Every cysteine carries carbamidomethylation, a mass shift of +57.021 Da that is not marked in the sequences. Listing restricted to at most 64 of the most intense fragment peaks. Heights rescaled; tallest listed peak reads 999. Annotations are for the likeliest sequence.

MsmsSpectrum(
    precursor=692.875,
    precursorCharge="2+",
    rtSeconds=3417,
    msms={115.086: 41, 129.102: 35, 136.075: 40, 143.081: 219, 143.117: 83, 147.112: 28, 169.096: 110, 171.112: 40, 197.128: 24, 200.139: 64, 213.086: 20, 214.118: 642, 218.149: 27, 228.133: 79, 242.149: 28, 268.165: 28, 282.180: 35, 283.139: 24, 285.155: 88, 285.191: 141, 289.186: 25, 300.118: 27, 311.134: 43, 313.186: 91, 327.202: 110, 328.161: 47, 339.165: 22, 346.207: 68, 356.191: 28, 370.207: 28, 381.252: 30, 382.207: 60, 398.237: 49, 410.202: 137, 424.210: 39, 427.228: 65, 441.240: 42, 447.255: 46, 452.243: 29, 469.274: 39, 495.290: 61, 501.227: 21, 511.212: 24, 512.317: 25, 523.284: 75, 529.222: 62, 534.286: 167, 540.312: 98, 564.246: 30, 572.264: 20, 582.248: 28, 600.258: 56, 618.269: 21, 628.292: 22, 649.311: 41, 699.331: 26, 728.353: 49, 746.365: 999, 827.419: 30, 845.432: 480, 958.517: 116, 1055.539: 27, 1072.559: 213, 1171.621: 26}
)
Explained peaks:
ion	m/z
y1	147.11
y2	218.15
y3	289.19
y4	346.21
y5	447.26
y6	534.29
y7	649.31
y8	746.37
y9	845.43
y10	958.52
y11	1072.56
y12	1171.62
b2	143.08
b3	214.12
b4	313.19
b5	427.23
b6	540.31
y1-H2O	129.10
y2-H2O	200.14
y8-H2O	728.35
y9-H2O	827.42
y11-NH3	1055.54
b5-NH3	410.20
b6-NH3	523.28
a2	115.09
a4	285.19
a6	512.32
AV-CO internal	143.12
AV internal	171.11
VP internal	197.13
PN[+0.9840] internal	213.09
NI internal	228.13
AAV internal	242.15
AVN internal	285.16
PN[+0.9840]S internal	300.12
VNI internal	327.20
AAVN internal	356.19
AVNI internal	398.24
PN[+0.9840]STGA internal	529.22
Best hit: AAAVNIVPN[+0.9840]STGAAK
Match confidence: 99%
Modified residues: deamidation on N9; Chemical formula: C59H101N17O21; Theoretical neutral mass: 1383.7358 Da; Explained intensity: 83%; Cleavages seen: 13 of 14; Observed mass: 1383.735 Da

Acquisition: The protease here was trypsin. Peptides were fragmented with HCD and the spectra were recorded on Q Exactive Plus.